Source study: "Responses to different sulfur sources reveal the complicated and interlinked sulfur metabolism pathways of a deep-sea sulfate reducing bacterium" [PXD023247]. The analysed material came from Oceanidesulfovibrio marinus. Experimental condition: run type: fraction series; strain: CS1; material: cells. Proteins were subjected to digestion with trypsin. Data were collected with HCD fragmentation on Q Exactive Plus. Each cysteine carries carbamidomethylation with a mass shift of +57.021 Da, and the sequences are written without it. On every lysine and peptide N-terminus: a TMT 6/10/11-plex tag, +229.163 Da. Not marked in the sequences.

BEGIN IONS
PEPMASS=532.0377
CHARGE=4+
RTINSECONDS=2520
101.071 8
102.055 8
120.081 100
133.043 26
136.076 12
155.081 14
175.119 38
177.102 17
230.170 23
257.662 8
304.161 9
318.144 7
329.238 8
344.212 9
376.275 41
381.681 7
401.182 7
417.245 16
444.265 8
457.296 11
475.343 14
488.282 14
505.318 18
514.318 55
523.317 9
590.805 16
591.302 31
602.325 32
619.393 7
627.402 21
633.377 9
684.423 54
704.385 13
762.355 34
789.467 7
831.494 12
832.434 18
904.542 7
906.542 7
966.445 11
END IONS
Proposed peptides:
1. METIQIPGYTEQEK (0.99)
Mods: only the fixed ones | Elemental formula: C88[13C]8H155N19[15N]2O30S | Calculated monoisotopic mass: 2124.1179 Da | Backbone bonds with an ion: 6 of 13 | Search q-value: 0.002 | Taxon: Oceanidesulfovibrio marinus | Precursor neutral mass: 2124.122 Da | Stretches of unproven order: M1-T3, Q5-I6, P7-E11
Fragment matches:
- 101.071: Imm-Q
- 102.055: Imm-E
- 136.076: Imm-Y
- 230.170: intact tag
- 318.144: internal PGY
- 376.275: y(1)
- 505.318: y(2)
- 590.805: y(8)^2+
- 591.302: b(3)
- 633.377: y(3)
- 704.385: b(4)